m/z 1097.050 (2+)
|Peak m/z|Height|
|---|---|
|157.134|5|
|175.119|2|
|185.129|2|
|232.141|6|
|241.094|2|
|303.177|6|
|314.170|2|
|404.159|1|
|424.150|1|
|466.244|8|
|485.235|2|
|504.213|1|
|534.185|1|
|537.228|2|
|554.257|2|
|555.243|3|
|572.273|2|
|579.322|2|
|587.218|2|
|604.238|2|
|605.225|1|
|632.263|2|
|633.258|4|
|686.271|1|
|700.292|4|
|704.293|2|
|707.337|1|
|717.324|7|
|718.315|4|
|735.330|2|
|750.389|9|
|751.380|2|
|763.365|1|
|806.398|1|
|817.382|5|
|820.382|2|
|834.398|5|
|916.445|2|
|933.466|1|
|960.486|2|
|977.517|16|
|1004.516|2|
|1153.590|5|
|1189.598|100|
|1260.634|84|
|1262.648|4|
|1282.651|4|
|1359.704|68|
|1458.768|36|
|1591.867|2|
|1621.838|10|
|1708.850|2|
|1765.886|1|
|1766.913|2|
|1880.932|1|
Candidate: AIENGSYVVAPDQVGNIYAGR (99%)
Mods: none
Chemical formula: C96H149N27O32
Calculated mass: 2192.0862 Da
Source protein: Putative carbon-nitrogen hydrolase (NVIE_020370, A0A060HI87)
Residues: 196-216
Species: Nitrososphaera viennensis
Neutral mass: 2192.085 Da
Residues the ladder does not order: A1-I2, P11-D12, Q13-V14, G15-N16
Peak identities: {"175.119": "y1", "232.141": "y2", "303.177": "y3", "466.244": "y4", "579.322": "y5", "750.389": "y7", "977.517": "y9", "1189.598": "y11", "1260.634": "y12", "1359.704": "y13", "1458.768": "y14", "1621.838": "y15", "1708.850": "y16", "1765.886": "y17", "185.129": "b2", "314.170": "b3", "485.235": "b5", "572.273": "b6", "735.330": "b7", "834.398": "b8", "933.466": "b9", "1004.516": "b10", "960.486": "y9-NH3", "554.257": "b6-H2O", "555.243": "b6-NH3", "717.324": "b7-H2O", "916.445": "b9-NH3", "157.134": "a2", "707.337": "a7", "806.398": "a8"}

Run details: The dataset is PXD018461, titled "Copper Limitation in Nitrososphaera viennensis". Sample source (organism): Nitrososphaera viennensis EN76. Sample details: strain: EN76; material: cells; treatment: copper limitation (TETA chelator); time: 13 days; extract: TRIzol protein extract. The peptides come from proteins digested with trypsin. Measurements were performed with Q Exactive Plus as the instrument. Fragment m/z values are singly charged equivalents where a charge could be assigned, and as recorded otherwise.